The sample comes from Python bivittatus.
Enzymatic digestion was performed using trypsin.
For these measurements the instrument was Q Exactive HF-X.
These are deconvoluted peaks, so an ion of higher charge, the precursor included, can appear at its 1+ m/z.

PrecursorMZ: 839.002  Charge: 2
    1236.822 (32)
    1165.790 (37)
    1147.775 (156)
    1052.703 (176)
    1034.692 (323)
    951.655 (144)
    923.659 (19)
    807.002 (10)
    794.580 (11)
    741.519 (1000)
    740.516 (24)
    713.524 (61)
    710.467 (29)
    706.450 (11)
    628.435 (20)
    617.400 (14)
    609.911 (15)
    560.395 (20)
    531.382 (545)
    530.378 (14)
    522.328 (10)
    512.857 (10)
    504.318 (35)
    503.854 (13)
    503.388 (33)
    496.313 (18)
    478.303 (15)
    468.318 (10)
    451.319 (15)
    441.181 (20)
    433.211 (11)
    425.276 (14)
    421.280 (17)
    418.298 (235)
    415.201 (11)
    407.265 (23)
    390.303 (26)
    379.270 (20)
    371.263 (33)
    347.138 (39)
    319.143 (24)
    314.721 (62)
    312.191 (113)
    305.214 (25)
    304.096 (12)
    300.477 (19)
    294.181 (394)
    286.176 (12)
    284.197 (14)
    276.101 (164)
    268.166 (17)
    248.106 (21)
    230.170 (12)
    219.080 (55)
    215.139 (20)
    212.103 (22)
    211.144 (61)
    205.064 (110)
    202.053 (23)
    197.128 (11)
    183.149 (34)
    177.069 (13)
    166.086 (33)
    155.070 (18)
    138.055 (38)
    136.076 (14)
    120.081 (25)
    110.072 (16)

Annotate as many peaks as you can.
166.086 y1, 441.181 y4, 418.298 b1, 531.382 b2, 628.435 b3, 741.519 b4, 951.655 b6, 1052.703 b7, 1165.790 b8, 1236.822 b9, 1034.692 b7-18, 1147.775 b8-18, 390.303 a1, 503.388 a2, 713.524 a4, 923.659 a6, 807.002 parent-64^2+, 177.069 internal M(+15.99)G-28, 183.149 internal IP-28, 197.128 internal LT-18, 205.064 internal M(+15.99)G, 211.144 internal IP, 215.139 internal LT, 219.080 internal AM(+15.99), 268.166 internal TLA-18, 276.101 internal AM(+15.99)G, 286.176 internal TLA, 294.181 internal PLT-18, 312.191 internal PLT, 347.138 internal AM(+15.99)GA, 421.280 internal IPLP, 425.276 internal LPLT, 433.211 internal TLAM(+15.99), 496.313 internal PLTLA, 522.328 internal PLPLT, 120.081 imm. F, 305.214 whole tag

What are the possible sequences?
{"(+304.21)-LIPLPLTLAM(+15.99)GAF": "99%"}

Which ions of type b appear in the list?
b1, b2, b3, b4, b6, b7, b8 and b9.

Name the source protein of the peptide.
Mitochondrial import receptor subunit TOM40 homolog isoform X1 (TOMM40, A0A9F5MXN8), residues 309 to 321.

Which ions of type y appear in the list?
y1 and y4.